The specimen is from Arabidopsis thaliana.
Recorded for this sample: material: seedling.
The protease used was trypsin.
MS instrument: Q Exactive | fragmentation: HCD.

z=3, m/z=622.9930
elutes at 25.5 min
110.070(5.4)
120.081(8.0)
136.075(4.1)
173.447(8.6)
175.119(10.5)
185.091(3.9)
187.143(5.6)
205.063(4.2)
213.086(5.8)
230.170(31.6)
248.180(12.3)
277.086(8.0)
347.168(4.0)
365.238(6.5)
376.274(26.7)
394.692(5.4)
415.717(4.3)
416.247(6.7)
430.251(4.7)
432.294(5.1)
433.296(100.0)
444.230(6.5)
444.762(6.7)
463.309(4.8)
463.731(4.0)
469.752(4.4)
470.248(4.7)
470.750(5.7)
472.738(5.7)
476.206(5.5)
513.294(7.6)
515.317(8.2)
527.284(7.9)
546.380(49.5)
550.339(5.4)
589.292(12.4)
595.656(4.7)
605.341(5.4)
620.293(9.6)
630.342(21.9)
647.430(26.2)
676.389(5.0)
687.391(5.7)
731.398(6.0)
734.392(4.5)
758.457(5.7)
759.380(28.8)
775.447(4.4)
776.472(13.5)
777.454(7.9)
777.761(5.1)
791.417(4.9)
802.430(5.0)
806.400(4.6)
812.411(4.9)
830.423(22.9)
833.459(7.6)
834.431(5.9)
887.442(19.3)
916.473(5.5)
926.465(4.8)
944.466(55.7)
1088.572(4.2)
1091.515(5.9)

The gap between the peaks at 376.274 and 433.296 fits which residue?
Here the gap is 57.022, a match for glycine (G) with its residue mass of 57.021.

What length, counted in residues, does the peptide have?
The peptide has 13 residues.

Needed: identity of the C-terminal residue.
Lysine (K)

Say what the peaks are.
- y(1) +K(+229.16), 376.274
- y(2) +G, 433.296
- y(3) +L, 546.380
- y(4) +T, 647.430
- y(5) +E, 776.472
- b(1) +(+229.16)-W, 416.247
- b(2) +V, 515.317
- b(3) +D, 630.342
- b(4) +E, 759.380
- b(5) +A, 830.423
- b(6) +G, 887.442
- b(7) +G, 944.466
- y(5)-H2O, 758.457
- b(5)-H2O, 812.411
- b(7)-H2O, 926.465
- a(5), 802.430
- a(7), 916.473
- internal GM(+15.99), 205.063
- internal M(+15.99)E, 277.086
- tag ion, 230.170

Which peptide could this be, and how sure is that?
(+229.16)-WVDEAGGM(+15.99)ETLGK(+229.16), probability 99%

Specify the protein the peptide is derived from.
Ribulose bisphosphate carboxylase/oxygenase activase, chloroplastic (At1g73110, A0A5S9WTY3), residues 367 to 379; number of other genes with the same peptide: 2.

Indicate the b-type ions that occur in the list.
b1, b2, b3, b4, b5, b6 and b7.

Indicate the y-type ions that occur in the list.
y1, y2, y3, y4 and y5.

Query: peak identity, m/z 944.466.
What appears at m/z 944.466 is b(7), namely the first 7 residues (WVDEAGG), charge 1+.